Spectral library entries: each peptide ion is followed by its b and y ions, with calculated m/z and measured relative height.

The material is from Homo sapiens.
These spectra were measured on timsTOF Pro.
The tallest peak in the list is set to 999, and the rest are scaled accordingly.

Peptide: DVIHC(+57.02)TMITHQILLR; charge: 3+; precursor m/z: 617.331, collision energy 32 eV
215.103/223[b2+] 288.203/184[y2+] 328.187/217[b3+] 390.248/388[y6++]
401.287/368[y3+] 440.772/177[y7++] 465.246/210[b4+] 514.371/769[y4+]
562.834/414[y9++] 613.358/204[y10++] 625.276/348[b5+] 642.430/999[y5+]
668.810/368[b11++] 693.373/263[y11++] 726.324/460[b6+] 761.903/421[y12++]
779.489/408[y6+] 818.445/335[y13++] 838.437/237[b14++] 857.364/460[b7+]
880.536/158[y7+] 970.448/335[b8+] 993.620/138[y8+] 1071.496/145[b9+]
1124.661/164[y9+] 1225.708/302[y10+]

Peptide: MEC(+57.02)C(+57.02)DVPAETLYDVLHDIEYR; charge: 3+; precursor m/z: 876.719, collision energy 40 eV
261.090/566[b2+] 338.182/566[y2+] 421.121/999[b3+] 467.225/433[y3+]
581.152/278[b4+] 695.336/311[y5+] 696.179/466[b5+] 718.364/500[y11++]
795.247/433[b6+] 832.395/500[y6+] 833.410/133[y13++] 917.455/710[y15++]
945.479/244[y7+] 966.989/289[y16++] 1024.502/377[y17++] 1104.518/444[y18++]
1159.574/255[y9+] 1184.533/311[y19++] 1435.722/278[y11+]

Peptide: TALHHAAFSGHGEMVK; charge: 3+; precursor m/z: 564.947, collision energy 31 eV
246.181/861[y2+] 350.676/999[y6++] 351.688/235[b7++] 423.235/81[b4+]
506.264/333[y4+] 560.294/382[b5+] 563.286/357[y5+] 565.778/89[b11++]
594.289/731[b12++] 631.331/528[b6+] 635.803/471[y12++] 658.810/317[b13++]
700.345/97[y6+] 757.366/195[y7+] 844.398/187[y8+] 991.467/366[y9+]
1062.504/81[y10+] 1130.549/81[b11+]

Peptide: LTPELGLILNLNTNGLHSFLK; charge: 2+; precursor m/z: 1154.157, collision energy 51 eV
260.197/344[y2+] 407.265/224[y3+] 441.234/86[b4+] 494.297/250[y4+]
554.318/112[b5+] 611.340/818[b6+] 631.356/336[y5+] 724.424/612[b7+]
744.440/215[y6+] 801.462/224[y7+] 837.508/999[b8+] 915.505/474[y8+]
950.592/362[b9+] 1016.552/181[y9+] 1130.595/190[y10+] 1177.719/86[b11+]
1243.679/95[y11+] 1357.722/190[y12+] 1470.806/500[y13+] 1696.974/112[y15+]

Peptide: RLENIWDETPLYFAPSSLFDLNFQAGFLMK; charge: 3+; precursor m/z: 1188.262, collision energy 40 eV
278.153/598[y2+] 391.237/391[y3+] 538.306/113[y4+] 595.327/402[y5+]
666.364/422[y6+] 684.351/566[b11++] 765.883/834[b12++] 794.423/216[y7+]
874.936/999[b14++] 907.961/505[y16++] 1010.494/237[b17++] 1055.534/103[y9+]
1140.570/227[b19++] 1157.559/227[b9+] 1198.084/463[b20++] 1283.645/103[y11+]
1385.182/309[b23++]

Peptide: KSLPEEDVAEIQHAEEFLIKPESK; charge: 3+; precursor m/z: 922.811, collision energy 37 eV
234.145/716[y2+] 329.218/452[b3+] 460.240/999[y4+] 545.811/443[y9++]
555.314/207[b5+] 588.335/481[y5+] 606.311/462[b11++] 714.380/443[y12++]
738.870/424[b13++] 774.389/320[b14++] 799.383/94[b7+] 838.910/94[b15++]
899.473/386[y15++] 934.991/104[y16++] 969.489/113[b9+] 1033.507/94[b18++]
1154.097/349[b20++] 1219.608/245[y21++] 1276.150/226[y22++] 1319.666/94[y23++]

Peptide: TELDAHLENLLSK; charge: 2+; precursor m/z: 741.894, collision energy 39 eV
231.098/739[b2+] 234.145/250[y2+] 347.229/104[y3+] 459.209/614[b4+]
574.356/728[y5+] 667.305/510[b6+] 703.398/999[y6+] 780.389/739[b7+]
816.483/583[y7+] 909.431/541[b8+] 953.541/250[y8+] 1023.474/448[b9+]
1024.579/104[y9+] 1136.558/448[b10+] 1139.605/468[y10+] 1249.642/114[b11+]
1336.674/624[b12+]

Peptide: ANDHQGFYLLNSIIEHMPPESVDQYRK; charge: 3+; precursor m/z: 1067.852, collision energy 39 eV
152.111/101[y2++] 438.173/515[b4+] 566.232/212[b5+] 594.336/444[y4+]
623.253/353[b6+] 926.952/999[b16++] 933.385/353[b8+] 992.473/535[b17++]
1040.999/121[b18++] 1046.469/111[b9+] 1078.544/555[y18++] 1089.526/686[b19++]
1154.047/111[b20++] 1218.611/525[y10+] 1304.610/212[b23++] 1349.652/404[y11+]

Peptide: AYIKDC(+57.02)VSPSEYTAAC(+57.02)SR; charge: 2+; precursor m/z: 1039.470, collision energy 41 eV
348.192/250[b3+] 476.287/999[b4+] 493.219/250[y4+] 564.256/238[y5+]
591.314/443[b5+] 751.344/284[b6+] 850.413/238[b7+] 937.445/114[b8+]
1044.442/125[y9+]

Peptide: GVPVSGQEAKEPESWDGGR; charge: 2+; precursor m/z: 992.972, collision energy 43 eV
440.250/510[b5+] 497.272/234[b6+] 625.330/999[b7+] 677.300/765[y6+]
754.373/531[b8+] 903.396/595[y8+] 1032.438/234[y9+] 1082.548/786[b11+]
1360.613/553[y12+]